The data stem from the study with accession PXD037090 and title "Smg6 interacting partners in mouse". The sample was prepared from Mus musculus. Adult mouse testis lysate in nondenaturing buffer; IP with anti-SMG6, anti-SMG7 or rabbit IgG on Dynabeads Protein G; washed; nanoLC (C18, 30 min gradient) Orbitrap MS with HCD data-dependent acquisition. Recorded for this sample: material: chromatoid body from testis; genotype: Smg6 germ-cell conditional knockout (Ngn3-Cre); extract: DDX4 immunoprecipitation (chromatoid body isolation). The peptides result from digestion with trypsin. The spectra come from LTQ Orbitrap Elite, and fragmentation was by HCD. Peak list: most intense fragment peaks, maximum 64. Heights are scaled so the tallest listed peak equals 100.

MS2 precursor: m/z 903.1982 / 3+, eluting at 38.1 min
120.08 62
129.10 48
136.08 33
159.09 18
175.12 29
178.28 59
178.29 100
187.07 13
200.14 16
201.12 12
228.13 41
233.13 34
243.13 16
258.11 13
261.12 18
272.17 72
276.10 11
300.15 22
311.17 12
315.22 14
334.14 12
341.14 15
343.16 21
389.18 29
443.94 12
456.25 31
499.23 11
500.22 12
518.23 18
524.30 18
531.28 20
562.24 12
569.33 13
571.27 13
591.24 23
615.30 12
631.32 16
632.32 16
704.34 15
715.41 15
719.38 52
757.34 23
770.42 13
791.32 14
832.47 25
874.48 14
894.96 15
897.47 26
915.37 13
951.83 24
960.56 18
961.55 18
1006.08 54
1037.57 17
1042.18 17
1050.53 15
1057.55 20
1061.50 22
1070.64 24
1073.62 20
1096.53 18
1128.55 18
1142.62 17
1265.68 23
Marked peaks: 175.12 (y1); 719.38 (y6); 832.47 (y7); 960.56 (y8); 1006.08 (y18(2+)); 228.13 (b2); 343.16 (b3); 456.25 (b4); 569.33 (b5); 200.14 (a2); 120.08 (imm(F))
Putative peptide: NLDLLKPLEVLGSEILKLPFNSVR (0.90)
Modified residues: none | Calculated monoisotopic mass: 2706.5684 Da | Error: +1.6 ppm | Matched intensity: 24% | Cleavages seen: 9 of 23 | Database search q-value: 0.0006 | Source protein: Ubiquitin carboxyl-terminal hydrolase 26 (Usp26, Q99MX1) | Organism: Mus musculus | Neutral mass: 2706.573 Da